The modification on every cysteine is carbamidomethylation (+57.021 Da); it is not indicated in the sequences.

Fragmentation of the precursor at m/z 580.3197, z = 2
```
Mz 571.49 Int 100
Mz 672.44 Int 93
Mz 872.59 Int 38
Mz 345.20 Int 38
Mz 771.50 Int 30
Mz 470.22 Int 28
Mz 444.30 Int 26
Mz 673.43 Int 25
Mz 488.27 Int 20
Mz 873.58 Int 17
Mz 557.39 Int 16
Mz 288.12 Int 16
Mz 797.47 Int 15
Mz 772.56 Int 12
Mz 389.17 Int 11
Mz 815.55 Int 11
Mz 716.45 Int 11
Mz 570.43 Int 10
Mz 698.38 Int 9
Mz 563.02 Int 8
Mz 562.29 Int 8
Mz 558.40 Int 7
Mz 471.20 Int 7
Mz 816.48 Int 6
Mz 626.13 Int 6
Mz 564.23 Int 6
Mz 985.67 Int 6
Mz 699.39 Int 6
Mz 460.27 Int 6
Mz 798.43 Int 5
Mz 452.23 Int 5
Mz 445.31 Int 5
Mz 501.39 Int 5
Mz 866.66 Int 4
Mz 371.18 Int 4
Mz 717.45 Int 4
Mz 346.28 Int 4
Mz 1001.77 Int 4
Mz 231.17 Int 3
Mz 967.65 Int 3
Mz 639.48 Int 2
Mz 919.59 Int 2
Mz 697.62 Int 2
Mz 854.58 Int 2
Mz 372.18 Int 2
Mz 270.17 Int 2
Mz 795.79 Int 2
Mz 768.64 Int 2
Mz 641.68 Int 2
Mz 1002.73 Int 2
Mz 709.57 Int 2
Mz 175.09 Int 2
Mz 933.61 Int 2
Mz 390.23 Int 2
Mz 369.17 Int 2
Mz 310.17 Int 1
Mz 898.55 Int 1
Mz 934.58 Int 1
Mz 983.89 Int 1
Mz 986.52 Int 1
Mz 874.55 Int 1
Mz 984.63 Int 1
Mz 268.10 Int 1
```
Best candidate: TGETVDIVGLR
Estimated probability: 99%
Modified residues: none; Elemental formula: C49H86N14O18; Calculated monoisotopic mass: 1158.6245 Da; Backbone bonds with an ion: 8 of 10; Source protein: Elongation factor Tu (D5086_0000175530, A0A4U5PUN4); Protein positions: 323-333
What each peak is: b3 (288.12) | y3 (345.20) | b4-H2O (371.18) | b4 (389.17) | b4 iso1 (390.23) | y4 (444.30) | y4 iso1 (445.31) | a5 (460.27) | b5-H2O (470.22) | b5-H2O iso1 (471.20) | b5 (488.27) | y9++ (501.39) | y5 (557.39) | y5 iso1 (558.40) | precursor-H2O++ (571.49) | y6 (672.44) | y6 iso1 (673.43) | b7-H2O (698.38) | b7 (716.45) | b7 iso1 (717.45) | y7 (771.50) | y7 iso1 (772.56) | b8-H2O (797.47) | b8 (815.55) | b8 iso1 (816.48) | y8 (872.59) | y8 iso1 (873.58) | b10-H2O (967.65) | b10 (985.67) | b10 iso1 (986.52)

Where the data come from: Biological source: Populus tremula x Populus alba. Sample conditions: strain: INRA 717-1B4; material: leaf; extract: chitin bead affinity pull-down, SDS-PAGE gel slice in-gel tryptic digest. The sample was digested using trypsin. Note that the instrument was LTQ Orbitrap Velos. Low-resolution MS/MS; allow 0.5 m/z on fragment masses.